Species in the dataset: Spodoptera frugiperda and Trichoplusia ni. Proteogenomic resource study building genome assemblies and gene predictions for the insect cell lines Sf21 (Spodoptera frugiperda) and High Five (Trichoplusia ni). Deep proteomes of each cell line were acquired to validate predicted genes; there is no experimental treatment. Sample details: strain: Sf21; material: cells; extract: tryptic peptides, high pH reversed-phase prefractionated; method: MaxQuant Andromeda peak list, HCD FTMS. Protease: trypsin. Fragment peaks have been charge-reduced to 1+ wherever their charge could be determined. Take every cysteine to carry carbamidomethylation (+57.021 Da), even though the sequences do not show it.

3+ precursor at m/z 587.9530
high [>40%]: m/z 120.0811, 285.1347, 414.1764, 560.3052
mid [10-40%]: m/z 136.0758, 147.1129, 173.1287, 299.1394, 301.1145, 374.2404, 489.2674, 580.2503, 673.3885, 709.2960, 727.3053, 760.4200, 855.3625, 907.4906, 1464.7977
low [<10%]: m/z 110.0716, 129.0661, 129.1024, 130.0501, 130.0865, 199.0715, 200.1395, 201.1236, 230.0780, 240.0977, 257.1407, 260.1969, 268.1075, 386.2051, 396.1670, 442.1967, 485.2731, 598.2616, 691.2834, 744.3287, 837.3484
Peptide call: FHEPSEQFSLADNIK - firm, 99%
Intensity explained: 82%
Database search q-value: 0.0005
Neutral mass: 1760.837 Da
What each peak is: [(147.1129, "y1"), (260.1969, "y2"), (374.2404, "y3"), (489.2674, "y4"), (560.3052, "y5"), (673.3885, "y6"), (760.4200, "y7"), (907.4906, "y8"), (285.1347, "b2"), (414.1764, "b3"), (598.2616, "b5"), (727.3053, "b6"), (855.3625, "b7"), (129.1024, "y1-H2O"), (130.0865, "y1-NH3"), (396.1670, "b3-H2O"), (580.2503, "b5-H2O"), (709.2960, "b6-H2O"), (837.3484, "b7-H2O"), (257.1407, "a2"), (173.1287, "internal SL-CO"), (201.1236, "internal SL"), (230.0780, "internal DN"), (301.1145, "internal ADN"), (442.1967, "internal PSEQ"), (110.0716, "immonium H"), (120.0811, "immonium F")]